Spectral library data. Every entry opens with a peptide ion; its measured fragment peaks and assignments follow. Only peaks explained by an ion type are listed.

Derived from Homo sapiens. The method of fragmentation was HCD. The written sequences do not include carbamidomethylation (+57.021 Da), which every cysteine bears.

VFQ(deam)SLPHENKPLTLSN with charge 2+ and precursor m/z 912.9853
110.072 (rel. int. 18.3) <immonium H>
120.082 (rel. int. 32.3) <immonium F>
133.062 (rel. int. 15.5) <y(1)>
201.125 (rel. int. 11.9) <int. SL>
211.146 (rel. int. 11.7) <int. LP>
215.141 (rel. int. 15.3) <int. LT>
219.151 (rel. int. 59.3) <a(2)>
220.094 (rel. int. 31.7) <y(2)>
235.120 (rel. int. 21.3) <int. PH>
247.146 (rel. int. 67.3) <b(2)>
277.120 (rel. int. 18.6) <int. FQ(deam)>
376.188 (rel. int. 27.5) <b(3)>
445.211 (rel. int. 33.2) <b(4)-H2O>
463.221 (rel. int. 30.4) <b(4)>
558.296 (rel. int. 14.8) <b(5)-H2O>
606.303 (rel. int. 29.2) <int. PHENK>
616.821 (rel. int. 10.9) <y(11)-NH3 2+>
625.335 (rel. int. 38.8) <y(11) 2+>
644.365 (rel. int. 22.6) <y(6)>
725.392 (rel. int. 11.1) <y(13) 2+>
904.475 (rel. int. 24.3) <precursor-NH3 2+>
1015.552 (rel. int. 12.2) <y(9)>
1181.604 (rel. int. 17.1) <b(10)>
1232.635 (rel. int. 27.7) <y(11)-NH3>
1249.663 (rel. int. 100.0) <y(11)>
Assignment confidence: firm

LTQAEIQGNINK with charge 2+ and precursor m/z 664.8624
101.072 (rel. int. 48.7) <immonium Q>
129.103 (rel. int. 40.6) <y(1)-H2O>
130.087 (rel. int. 13.2) <y(1)-NH3>
147.113 (rel. int. 29.8) <y(1)>
187.145 (rel. int. 40.7) <a(2)>
197.129 (rel. int. 30.3) <b(2)-H2O>
200.103 (rel. int. 18.8) <int. QA>
215.140 (rel. int. 27.9) <b(2)>
230.114 (rel. int. 26.5) <int. TQ>
261.156 (rel. int. 41.0) <y(2)>
301.151 (rel. int. 15.3) <int. TQA>
325.188 (rel. int. 38.6) <b(3)-H2O>
329.146 (rel. int. 12.7) <int. QAE>
343.199 (rel. int. 14.8) <b(3)>
374.241 (rel. int. 16.0) <y(3)>
397.209 (rel. int. 10.6) <b(4)-NH3>
414.236 (rel. int. 15.5) <b(4)>
430.193 (rel. int. 12.0) <int. TQAE>
488.283 (rel. int. 9.5) <y(4)>
543.280 (rel. int. 13.3) <b(5)>
545.305 (rel. int. 75.7) <y(5)>
548.792 (rel. int. 49.8) <y(10)-H2O 2+>
673.363 (rel. int. 58.9) <y(6)>
786.448 (rel. int. 65.8) <y(7)>
915.491 (rel. int. 62.7) <y(8)>
986.528 (rel. int. 100.0) <y(9)>
1097.563 (rel. int. 24.2) <y(10)-NH3>
1114.587 (rel. int. 30.4) <y(10)>
Assignment confidence: firm

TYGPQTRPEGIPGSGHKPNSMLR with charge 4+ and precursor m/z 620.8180
110.072 (rel. int. 3.3) <immonium H>
136.076 (rel. int. 6.9) <immonium Y>
175.120 (rel. int. 3.1) <y(1)>
237.124 (rel. int. 71.9) <a(2)>
265.119 (rel. int. 12.0) <b(2)>
322.141 (rel. int. 3.6) <b(3)>
427.557 (rel. int. 12.9) <y(12) 3+>
436.194 (rel. int. 2.8) <int. PGSGH>
491.768 (rel. int. 2.2) <y(8) 2+>
540.535 (rel. int. 5.0) <y(20) 4+>
540.786 (rel. int. 6.5) <y(20) 4+ isotope>
563.795 (rel. int. 2.6) <y(10) 2+>
564.292 (rel. int. 6.0) <int. PGSGHK>
592.303 (rel. int. 3.9) <y(11) 2+>
640.833 (rel. int. 25.7) <y(12) 2+>
645.344 (rel. int. 2.8) <y(18) 3+>
645.677 (rel. int. 3.6) <y(18) 3+ isotope>
688.027 (rel. int. 3.7) <y(19) 3+>
717.373 (rel. int. 32.8) <y(6)>
720.378 (rel. int. 19.3) <y(20) 3+>
739.385 (rel. int. 100.0) <y(21) 3+>
793.743 (rel. int. 6.7) <y(22) 3+>
845.473 (rel. int. 5.8) <y(7)>
1200.600 (rel. int. 2.6) <b(11)>
Assignment confidence: firm

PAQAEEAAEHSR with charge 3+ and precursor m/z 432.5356
110.071 (rel. int. 13.3) <immonium H>
141.102 (rel. int. 73.9) <a(2)>
169.097 (rel. int. 43.5) <b(2)>
173.092 (rel. int. 16.2) <int. AE-CO>
175.119 (rel. int. 15.4) <y(1)>
183.076 (rel. int. 26.5) <int. AE-H2O>
200.104 (rel. int. 56.3) <int. AQ>
201.087 (rel. int. 19.7) <int. AE>
241.081 (rel. int. 22.5) <int. EE-H2O>
255.624 (rel. int. 16.3) <y(4)-H2O 2+>
259.092 (rel. int. 30.0) <int. EE>
262.150 (rel. int. 38.0) <y(2)>
297.155 (rel. int. 41.7) <b(3)>
300.148 (rel. int. 24.3) <y(5) 2+>
335.666 (rel. int. 26.0) <y(6) 2+>
368.192 (rel. int. 22.4) <b(4)>
391.182 (rel. int. 17.2) <y(7)-H2O 2+>
399.209 (rel. int. 81.5) <y(3)>
455.703 (rel. int. 13.6) <y(8)-H2O 2+>
497.235 (rel. int. 24.6) <b(5)>
500.227 (rel. int. 27.1) <y(9) 2+>
528.252 (rel. int. 78.5) <y(4)>
555.251 (rel. int. 47.0) <y(10)-H2O 2+>
555.747 (rel. int. 61.3) <y(10)-NH3 2+>
582.259 (rel. int. 15.8) <y(5)-NH3>
599.289 (rel. int. 100.0) <y(5)>
599.776 (rel. int. 25.7) <y(11) 2+>
626.276 (rel. int. 32.4) <b(6)>
670.325 (rel. int. 84.3) <y(6)>
697.315 (rel. int. 17.1) <b(7)>
799.368 (rel. int. 57.7) <y(7)>
928.410 (rel. int. 42.2) <y(8)>
999.447 (rel. int. 49.9) <y(9)>
Assignment confidence: firm